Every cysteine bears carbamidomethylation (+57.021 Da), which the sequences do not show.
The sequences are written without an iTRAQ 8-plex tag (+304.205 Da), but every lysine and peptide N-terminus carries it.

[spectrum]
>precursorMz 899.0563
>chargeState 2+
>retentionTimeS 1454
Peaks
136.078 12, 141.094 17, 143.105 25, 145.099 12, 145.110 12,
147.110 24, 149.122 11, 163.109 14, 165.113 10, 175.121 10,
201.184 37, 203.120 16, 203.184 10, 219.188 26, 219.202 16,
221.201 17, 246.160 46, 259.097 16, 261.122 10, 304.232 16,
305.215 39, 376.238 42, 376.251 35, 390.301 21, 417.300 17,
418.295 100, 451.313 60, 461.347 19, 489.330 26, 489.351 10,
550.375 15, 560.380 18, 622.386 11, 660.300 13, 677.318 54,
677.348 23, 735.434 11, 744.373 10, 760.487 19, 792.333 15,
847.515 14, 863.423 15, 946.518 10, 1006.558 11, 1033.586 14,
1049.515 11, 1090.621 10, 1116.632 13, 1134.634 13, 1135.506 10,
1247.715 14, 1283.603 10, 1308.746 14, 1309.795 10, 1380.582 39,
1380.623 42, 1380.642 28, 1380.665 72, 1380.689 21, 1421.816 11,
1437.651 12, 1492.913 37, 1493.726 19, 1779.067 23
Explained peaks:
451.313 y1+
1308.746 y10+
376.251 b1+
489.330 b2+
560.380 b3+
760.487 b5+
847.515 b6+
1033.586 b8+
1134.634 b9+
1247.715 b10+
1116.632 b9-H2O+
461.347 a2+
305.215 tag ion
Candidate: AIASLSGETIVK (prob. 0.99)
Modified residues: only the fixed ones
Elemental formula: C66[13C]14H141N19[15N]2O24
Calculated mass: 1796.0869 Da
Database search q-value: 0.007
Residues the ladder does not order: S4-L5, G7-E8

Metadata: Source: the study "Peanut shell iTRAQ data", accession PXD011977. The biological source of the sample is Arachis hypogaea. Recorded for this sample: run type: fraction series; material: shell; extract: high-pH reversed-phase peptide fraction; itraq channels: mixed treatment conditions. The proteins were cleaved with trypsin. Instrument of acquisition: TripleTOF 5600.